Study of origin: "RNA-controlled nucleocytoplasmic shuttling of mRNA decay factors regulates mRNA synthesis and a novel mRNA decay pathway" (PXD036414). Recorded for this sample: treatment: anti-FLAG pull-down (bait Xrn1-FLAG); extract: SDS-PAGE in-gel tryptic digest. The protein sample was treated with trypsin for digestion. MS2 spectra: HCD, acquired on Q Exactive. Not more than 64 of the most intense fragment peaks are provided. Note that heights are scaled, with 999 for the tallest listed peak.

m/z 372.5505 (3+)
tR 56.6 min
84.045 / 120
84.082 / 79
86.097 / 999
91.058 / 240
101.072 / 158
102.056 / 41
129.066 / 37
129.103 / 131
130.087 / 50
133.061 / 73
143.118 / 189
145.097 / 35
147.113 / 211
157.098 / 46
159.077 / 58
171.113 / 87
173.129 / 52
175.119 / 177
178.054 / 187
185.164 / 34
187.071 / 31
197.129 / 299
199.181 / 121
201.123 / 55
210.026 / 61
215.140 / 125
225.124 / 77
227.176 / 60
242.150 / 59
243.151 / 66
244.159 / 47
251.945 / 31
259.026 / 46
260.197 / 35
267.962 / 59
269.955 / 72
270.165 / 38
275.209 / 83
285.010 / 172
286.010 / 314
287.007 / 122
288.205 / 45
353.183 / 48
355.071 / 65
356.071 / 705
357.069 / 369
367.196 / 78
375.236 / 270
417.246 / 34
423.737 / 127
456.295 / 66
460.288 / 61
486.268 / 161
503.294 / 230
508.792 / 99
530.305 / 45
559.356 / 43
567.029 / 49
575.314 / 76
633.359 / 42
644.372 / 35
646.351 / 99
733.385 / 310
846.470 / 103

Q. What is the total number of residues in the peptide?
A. A total of 11 residues.

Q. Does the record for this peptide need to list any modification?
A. Negative.

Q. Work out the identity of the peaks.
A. L/I immonium (86.097); y7 (733.385); y1 (147.113); Q immonium (101.072); a2 (129.103); y8(2+) (423.737); Q-17 immonium (84.045); y8 (846.470); y6 (646.351); y10(2+) (508.792); y2 (275.209); K-17 immonium (84.082); y7(2+) (367.196); y5 (575.314); y1-17 (130.087); b2 (157.098)

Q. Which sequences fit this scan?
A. VGIISAGQDKK
Est. probability: 90%